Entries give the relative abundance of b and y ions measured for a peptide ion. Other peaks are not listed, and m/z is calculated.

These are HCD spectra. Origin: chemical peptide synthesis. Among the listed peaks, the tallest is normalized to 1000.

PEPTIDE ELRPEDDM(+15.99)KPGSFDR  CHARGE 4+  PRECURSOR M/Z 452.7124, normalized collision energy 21
ion 678.321: 371 = y6 | ion 656.777: 116 = y11²⁺ | ion 592.256: 1000 = y10²⁺ | ion 581.268: 68 = y5 | ion 560.267: 195 = y14³⁺ | ion 534.743: 851 = y9²⁺ | ion 524.246: 56 = y4 | ion 522.572: 435 = y13³⁺
ion 477.229: 580 = y8²⁺ | ion 470.538: 294 = y12³⁺ | ion 437.214: 241 = y3 | ion 403.711: 243 = y7²⁺ | ion 395.173: 166 = y10³⁺ | ion 356.831: 231 = y9³⁺ | ion 339.664: 90 = y6²⁺ | ion 318.488: 44 = y8³⁺
ion 290.146: 180 = y2 | ion 262.627: 54 = y4²⁺ | ion 219.111: 95 = y3²⁺ | ion 175.119: 76 = y1

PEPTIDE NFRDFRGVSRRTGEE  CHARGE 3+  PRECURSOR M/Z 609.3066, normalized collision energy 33
ion 990.496: 24 = y9 | ion 747.374: 18 = y6 | ion 704.850: 58 = y12²⁺ | ion 647.337: 958 = y11²⁺ | ion 618.323: 42 = b10²⁺ | ion 591.273: 68 = y5 | ion 573.802: 113 = y10²⁺ | ion 540.273: 24 = b9²⁺
ion 533.247: 1000 = b4 | ion 496.757: 13 = b8²⁺ | ion 495.752: 31 = y9²⁺ | ion 447.222: 16 = b7²⁺ | ion 418.712: 72 = b6²⁺ | ion 418.220: 58 = b3 | ion 262.119: 13 = b2 | ion 148.060: 100 = y1

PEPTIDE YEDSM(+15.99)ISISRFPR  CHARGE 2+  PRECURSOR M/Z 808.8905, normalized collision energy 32
ion 862.489: 172 = y7 | ion 727.359: 104 = y12²⁺ | ion 662.838: 159 = y11²⁺ | ion 642.208: 94 = b5 | ion 605.324: 1000 = y10²⁺ | ion 488.290: 311 = y8²⁺ | ion 419.240: 101 = y3 | ion 408.140: 376 = b3
ion 293.113: 295 = b2 | ion 272.172: 171 = y2 | ion 175.119: 487 = y1

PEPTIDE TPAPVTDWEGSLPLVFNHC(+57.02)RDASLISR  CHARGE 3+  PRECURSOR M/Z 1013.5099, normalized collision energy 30
ion 1420.711: 233 = y25²⁺ | ion 1385.193: 598 = y24²⁺ | ion 1336.666: 183 = y23²⁺ | ion 1287.132: 739 = y22²⁺ | ion 1236.608: 463 = y21²⁺ | ion 1179.095: 874 = y20²⁺ | ion 1086.055: 638 = y19²⁺ | ion 1077.547: 73 = y9
ion 1021.534: 1000 = y18²⁺ | ion 993.023: 64 = y17²⁺ | ion 949.507: 194 = y16²⁺ | ion 892.965: 519 = y15²⁺ | ion 738.362: 36 = y12²⁺ | ion 682.341: 48 = b7 | ion 646.388: 171 = y6 | ion 466.266: 133 = b5
ion 367.198: 56 = b4 | ion 270.145: 229 = b3 | ion 199.108: 326 = b2 | ion 175.119: 149 = y1

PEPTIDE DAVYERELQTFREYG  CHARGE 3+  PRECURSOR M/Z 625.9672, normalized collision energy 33
ion 1142.548: 10 = y9 | ion 1013.505: 13 = y8 | ion 976.473: 19 = b8 | ion 900.421: 55 = y7 | ion 880.934: 11 = y14²⁺ | ion 863.389: 29 = b7 | ion 845.415: 363 = y13²⁺ | ion 819.400: 33 = b13²⁺
ion 795.881: 1000 = y12²⁺ | ion 772.362: 135 = y6 | ion 714.349: 189 = y11²⁺ | ion 676.828: 19 = b11²⁺ | ion 671.315: 60 = y5 | ion 649.828: 86 = y10²⁺ | ion 524.246: 26 = y4 | ion 286.140: 122 = b3
ion 239.103: 21 = y2 | ion 187.071: 374 = b2

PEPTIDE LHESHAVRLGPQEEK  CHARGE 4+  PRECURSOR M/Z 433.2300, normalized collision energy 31
ion 740.381: 78 = y13²⁺ | ion 727.879: 40 = b13²⁺ | ion 687.331: 42 = y6 | ion 675.860: 127 = y12²⁺ | ion 663.357: 139 = b12²⁺ | ion 632.344: 47 = y11²⁺ | ion 630.309: 26 = y5 | ion 604.284: 32 = b5
ion 599.328: 34 = b11²⁺ | ion 563.814: 398 = y10²⁺ | ion 550.802: 87 = b10²⁺ | ion 539.609: 1000 = y14³⁺ | ion 533.257: 47 = y4 | ion 528.296: 178 = y9²⁺ | ion 493.923: 134 = y13³⁺ | ion 485.588: 65 = b13³⁺
ion 465.749: 36 = b8²⁺ | ion 450.909: 67 = y12³⁺ | ion 442.574: 91 = b12³⁺ | ion 421.898: 99 = y11³⁺ | ion 400.711: 76 = y7²⁺ | ion 380.193: 57 = b3 | ion 367.537: 34 = b10³⁺ | ion 338.164: 41 = b6²⁺
ion 302.646: 145 = b5²⁺ | ion 276.155: 165 = y2 | ion 251.150: 236 = b2 | ion 147.113: 310 = y1

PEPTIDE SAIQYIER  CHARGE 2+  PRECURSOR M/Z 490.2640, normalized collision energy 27
ion 892.489: 16 = y7 | ion 821.452: 347 = y6 | ion 708.367: 1000 = y5 | ion 676.366: 3 = b6 | ion 580.309: 844 = y4 | ion 563.282: 33 = b5 | ion 446.748: 5 = y7²⁺ | ion 417.246: 181 = y3
ion 411.229: 228 = y6²⁺ | ion 400.219: 41 = b4 | ion 354.687: 52 = y5²⁺ | ion 304.162: 94 = y2 | ion 272.160: 148 = b3 | ion 175.119: 77 = y1 | ion 159.076: 208 = b2

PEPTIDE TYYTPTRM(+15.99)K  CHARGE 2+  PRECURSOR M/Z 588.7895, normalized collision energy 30
ion 1075.524: 13 = y8 | ion 1030.466: 11 = b8 | ion 912.461: 837 = y7 | ion 883.431: 13 = b7 | ion 749.397: 573 = y6 | ion 648.350: 959 = y5 | ion 551.297: 29 = y4 | ion 538.266: 134 = y8²⁺
ion 529.229: 97 = b4 | ion 456.734: 322 = y7²⁺ | ion 428.182: 246 = b3 | ion 375.202: 120 = y6²⁺ | ion 324.679: 183 = y5²⁺ | ion 294.148: 26 = y2 | ion 265.118: 1000 = b2 | ion 147.113: 27 = y1